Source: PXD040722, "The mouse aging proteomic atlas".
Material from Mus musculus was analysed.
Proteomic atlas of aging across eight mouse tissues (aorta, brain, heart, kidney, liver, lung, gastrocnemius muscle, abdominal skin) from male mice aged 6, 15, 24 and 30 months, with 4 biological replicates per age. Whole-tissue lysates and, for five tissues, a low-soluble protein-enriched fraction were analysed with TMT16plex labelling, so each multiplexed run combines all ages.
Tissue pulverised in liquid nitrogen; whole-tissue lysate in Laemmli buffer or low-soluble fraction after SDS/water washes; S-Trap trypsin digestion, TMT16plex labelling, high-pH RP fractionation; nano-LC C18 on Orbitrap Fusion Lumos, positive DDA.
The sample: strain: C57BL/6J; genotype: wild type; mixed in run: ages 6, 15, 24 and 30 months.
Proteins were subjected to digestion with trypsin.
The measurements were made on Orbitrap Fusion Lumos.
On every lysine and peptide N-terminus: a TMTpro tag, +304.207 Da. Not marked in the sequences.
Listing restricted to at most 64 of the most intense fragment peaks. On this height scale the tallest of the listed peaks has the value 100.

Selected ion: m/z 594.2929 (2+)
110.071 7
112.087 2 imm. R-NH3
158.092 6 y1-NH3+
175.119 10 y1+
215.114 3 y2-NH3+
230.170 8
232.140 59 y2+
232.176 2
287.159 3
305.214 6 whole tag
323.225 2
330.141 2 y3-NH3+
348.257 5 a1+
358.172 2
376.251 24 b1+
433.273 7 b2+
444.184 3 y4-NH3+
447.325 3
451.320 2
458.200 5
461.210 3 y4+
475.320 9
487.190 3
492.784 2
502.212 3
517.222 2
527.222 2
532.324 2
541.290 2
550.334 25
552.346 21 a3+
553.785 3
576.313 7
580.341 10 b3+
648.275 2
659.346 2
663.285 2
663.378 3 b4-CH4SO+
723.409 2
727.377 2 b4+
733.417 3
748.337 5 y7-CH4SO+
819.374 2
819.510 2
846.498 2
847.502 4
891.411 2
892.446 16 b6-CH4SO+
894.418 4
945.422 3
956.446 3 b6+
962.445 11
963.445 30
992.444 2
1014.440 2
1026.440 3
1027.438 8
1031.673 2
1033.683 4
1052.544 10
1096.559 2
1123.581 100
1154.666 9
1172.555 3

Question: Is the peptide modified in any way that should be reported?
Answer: Yes. What should be reported: oxidation on M4.

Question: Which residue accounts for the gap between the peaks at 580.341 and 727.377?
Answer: A gap of 147.036 fits methionine (M) with oxidation, residue mass 147.035.

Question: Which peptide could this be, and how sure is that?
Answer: AGFM(ox)NDGR 99%

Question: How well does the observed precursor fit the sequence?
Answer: The computed m/z is 594.2936; the error is therefore -1.1 ppm.